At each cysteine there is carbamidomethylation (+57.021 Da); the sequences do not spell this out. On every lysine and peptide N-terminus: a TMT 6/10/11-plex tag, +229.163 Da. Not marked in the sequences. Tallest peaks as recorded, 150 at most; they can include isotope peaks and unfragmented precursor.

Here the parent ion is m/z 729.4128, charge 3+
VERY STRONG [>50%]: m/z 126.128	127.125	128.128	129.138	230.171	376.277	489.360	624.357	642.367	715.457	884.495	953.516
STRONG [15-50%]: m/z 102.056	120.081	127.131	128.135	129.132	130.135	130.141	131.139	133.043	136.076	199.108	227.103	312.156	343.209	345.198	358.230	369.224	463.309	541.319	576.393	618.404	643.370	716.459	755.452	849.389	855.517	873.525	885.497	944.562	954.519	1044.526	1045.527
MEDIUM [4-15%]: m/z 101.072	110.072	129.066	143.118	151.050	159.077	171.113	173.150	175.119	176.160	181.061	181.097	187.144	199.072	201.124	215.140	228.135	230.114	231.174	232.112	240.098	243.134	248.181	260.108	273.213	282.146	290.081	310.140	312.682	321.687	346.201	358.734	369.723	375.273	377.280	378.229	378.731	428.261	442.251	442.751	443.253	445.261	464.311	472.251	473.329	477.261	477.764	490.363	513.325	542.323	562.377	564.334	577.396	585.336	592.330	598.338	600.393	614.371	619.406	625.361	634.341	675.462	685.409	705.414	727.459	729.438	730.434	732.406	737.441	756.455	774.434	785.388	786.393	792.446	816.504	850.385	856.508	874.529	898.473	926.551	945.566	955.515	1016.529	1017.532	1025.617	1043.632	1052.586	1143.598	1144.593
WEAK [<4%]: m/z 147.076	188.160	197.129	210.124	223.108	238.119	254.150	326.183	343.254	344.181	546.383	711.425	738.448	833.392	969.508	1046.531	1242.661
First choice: DPVTLECVVAGTPELK
Confidence: very strong, 99%
Calculated mass: 2185.2070 Da | Error: +4.4 ppm | Backbone bonds with an ion: 15 of 15 | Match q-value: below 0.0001 | Taxon: Mus musculus | Precursor neutral mass: 2185.217 Da | Order not fixed by the main ion series: none
What each peak is: 376.277 y(1), 489.360 y(2), 618.404 y(3), 715.457 y(4), 358.230 y(4)^2, 816.504 y(5), 873.525 y(6), 944.562 y(7), 1043.632 y(8), 345.198 b(1), 442.251 b(2), 541.319 b(3), 642.367 b(4), 755.452 b(5), 884.495 b(6), 1044.526 b(7), 1143.598 b(8), 1242.661 b(9), 600.393 y(3)-H2O, 855.517 y(6)-H2O, 428.261 y(6)-H2O^2, 926.551 y(7)-H2O, 1025.617 y(8)-H2O, 624.357 b(4)-H2O, 737.441 b(5)-H2O, 513.325 a(3), 614.371 a(4), 727.459 a(5), 1016.529 a(7), 101.072 internal AG-CO, 129.066 internal AG, 143.118 internal VA-CO, 159.077 internal GT, 171.113 internal VA, 181.097 internal TP-H2O, 187.144 internal TL-CO, 197.129 internal PV, 199.108 internal TP, 201.124 internal VT, 215.140 internal TL, 227.103 internal PE, 228.135 internal VAG, 230.114 internal AGT, 232.112 internal CV-CO, 243.134 internal LE, 260.108 internal CV, 290.081 internal EC, 344.181 internal TLE, 443.253 internal VTLE, 102.056 immonium E, 133.043 immonium C(cam), 230.171 cleaved tag, 126.128 tag reporter, 127.125 tag reporter, 127.131 tag reporter, 128.128 tag reporter, 128.135 tag reporter, 129.132 tag reporter, 129.138 tag reporter, 130.135 tag reporter, 130.141 tag reporter, 131.139 tag reporter, 231.174 cleaved tag isotope, 346.201 b(1) isotope, 358.734 y(4)^2 isotope, 377.280 y(1) isotope, 490.363 y(2) isotope, 542.323 b(3) isotope, 619.406 y(3) isotope, 625.361 b(4)-H2O isotope, 643.370 b(4) isotope, 716.459 y(4) isotope, 738.448 b(5)-H2O isotope, 756.455 b(5) isotope, 874.529 y(6) isotope, 885.497 b(6) isotope, 945.566 y(7) isotope, 1017.532 a(7) isotope, 1045.527 b(7) isotope, 1046.531 b(7) 2nd isotope, 1144.593 b(8) isotope

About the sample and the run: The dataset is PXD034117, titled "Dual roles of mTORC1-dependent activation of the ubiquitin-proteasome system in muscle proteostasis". The sample material stems from Mus musculus. Sample details: material: skeletal muscle. Digestion protease: trypsin. MS used: Q Exactive HF.